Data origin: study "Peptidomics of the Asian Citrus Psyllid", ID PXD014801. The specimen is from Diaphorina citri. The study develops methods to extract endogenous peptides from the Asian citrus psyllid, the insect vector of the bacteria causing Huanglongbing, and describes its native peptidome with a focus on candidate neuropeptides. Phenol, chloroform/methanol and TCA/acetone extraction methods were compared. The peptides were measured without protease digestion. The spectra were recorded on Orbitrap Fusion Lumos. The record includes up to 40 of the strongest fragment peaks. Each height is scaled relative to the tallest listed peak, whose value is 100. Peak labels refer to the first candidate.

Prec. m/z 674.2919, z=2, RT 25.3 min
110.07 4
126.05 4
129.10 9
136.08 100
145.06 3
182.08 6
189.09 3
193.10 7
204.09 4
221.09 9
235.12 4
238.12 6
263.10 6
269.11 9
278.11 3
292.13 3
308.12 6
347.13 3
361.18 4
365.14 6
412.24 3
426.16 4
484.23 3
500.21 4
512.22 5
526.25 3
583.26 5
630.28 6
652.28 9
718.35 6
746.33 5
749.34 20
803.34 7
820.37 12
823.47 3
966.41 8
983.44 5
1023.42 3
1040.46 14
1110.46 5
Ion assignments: {"110.07": "H immonium", "136.08": "Y immonium", "145.06": "b2", "193.10": "GY-CO internal", "221.09": "GY internal", "235.12": "PH internal", "238.12": "y2", "278.11": "GYG internal", "292.13": "GYA internal", "308.12": "b3", "347.13": "b4-H2O", "365.14": "b4", "512.22": "PHGGY internal", "652.28": "y6", "749.34": "y7", "820.37": "y8", "983.44": "y9", "1040.46": "y10", "1110.46": "b11"}
Shortlist:
  SGYGYAPHGGYYG-(-0.98), 0.99
Molecular formula: C63H78N16O18 | Monoisotopic mass: 1346.5680 Da | Mass error: +0.9 ppm | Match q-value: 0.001 | Observed mass: 1346.569 Da